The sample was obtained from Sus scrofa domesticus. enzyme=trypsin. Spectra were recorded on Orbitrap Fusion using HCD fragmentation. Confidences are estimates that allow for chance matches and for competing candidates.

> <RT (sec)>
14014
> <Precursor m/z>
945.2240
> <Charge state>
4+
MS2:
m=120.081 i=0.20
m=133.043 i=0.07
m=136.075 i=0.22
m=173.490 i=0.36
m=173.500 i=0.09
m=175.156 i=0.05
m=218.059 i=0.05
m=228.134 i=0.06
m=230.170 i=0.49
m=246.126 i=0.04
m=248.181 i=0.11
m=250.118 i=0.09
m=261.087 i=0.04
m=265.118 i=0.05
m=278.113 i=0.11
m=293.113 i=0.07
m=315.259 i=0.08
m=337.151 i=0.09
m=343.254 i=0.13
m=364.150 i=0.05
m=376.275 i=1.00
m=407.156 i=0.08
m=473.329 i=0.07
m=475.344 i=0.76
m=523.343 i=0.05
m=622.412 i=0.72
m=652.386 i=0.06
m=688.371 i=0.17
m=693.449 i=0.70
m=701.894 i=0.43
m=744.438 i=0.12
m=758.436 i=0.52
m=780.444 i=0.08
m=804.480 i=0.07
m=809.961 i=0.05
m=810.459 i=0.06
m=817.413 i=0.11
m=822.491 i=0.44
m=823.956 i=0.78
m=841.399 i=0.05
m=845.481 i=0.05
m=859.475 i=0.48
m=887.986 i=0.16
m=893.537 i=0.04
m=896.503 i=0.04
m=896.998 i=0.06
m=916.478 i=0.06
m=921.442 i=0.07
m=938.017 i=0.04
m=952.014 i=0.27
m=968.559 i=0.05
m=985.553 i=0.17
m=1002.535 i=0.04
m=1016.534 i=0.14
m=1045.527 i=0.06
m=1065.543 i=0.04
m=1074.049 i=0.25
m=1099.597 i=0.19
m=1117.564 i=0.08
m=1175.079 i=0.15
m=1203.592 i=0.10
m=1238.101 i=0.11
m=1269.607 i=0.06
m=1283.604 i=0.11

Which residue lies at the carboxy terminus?
Lysine [K].

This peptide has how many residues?
Length: 27 residues.

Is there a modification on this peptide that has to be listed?
Affirmative: a TMT 6/10/11-plex tag on the N-terminus, a TMT 6/10/11-plex tag on K8, deamidation on N17, carbamidomethylation on C19 and a TMT 6/10/11-plex tag on K27.

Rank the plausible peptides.
[TMT6plex]-LTEDEVEK[TMT6plex]LMAGQEDSN[Deamidated]GC[Carbamidomethyl]INYEAFVK[TMT6plex]
Assignment confidence: high, 98%

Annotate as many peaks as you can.
120.081 = imm F; 133.043 = imm C(cam); 136.075 = imm Y; 218.059 = internal GC[Carbamidomethyl]; 228.134 = internal IN; 230.170 = whole tag; 250.118 = internal NY-CO; 265.118 = internal YE-CO; 278.113 = internal NY; 293.113 = internal YE; 315.259 = a1; 343.254 = b1; 364.150 = internal YEA; 376.275 = y1; 407.156 = internal NYE; 475.344 = y2; 622.412 = y3; 688.371 = b4; 693.449 = y4; 701.894 = b8^2; 758.436 = b9^2; 804.480 = y5-H2O; 817.413 = b5; 822.491 = y5; 823.956 = b10^2; 859.475 = b11^2; 887.986 = b12^2; 916.478 = b6; 952.014 = b13^2; 985.553 = y6; 1016.534 = b14^2; 1045.527 = b7; 1065.543 = b15-NH3^2; 1074.049 = b15^2; 1099.597 = y7; 1117.564 = b16^2; 1175.079 = b17^2; 1203.592 = b18^2; 1283.604 = b19^2

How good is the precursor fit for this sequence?
The calculated value is m/z 945.2256, and the resulting error is -1.7 ppm.

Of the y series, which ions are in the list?
y1, y2, y3, y4, y5, y6 and y7.

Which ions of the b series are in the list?
b1, b4, b5, b6, b7, b8, b9, b10, b11, b12, b13, b14, b15, b16, b17, b18 and b19.

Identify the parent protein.
Myosin light chain 3 (A0A4X1T7W3), residues 165 to 191; it is shared, with other genes numbering 2.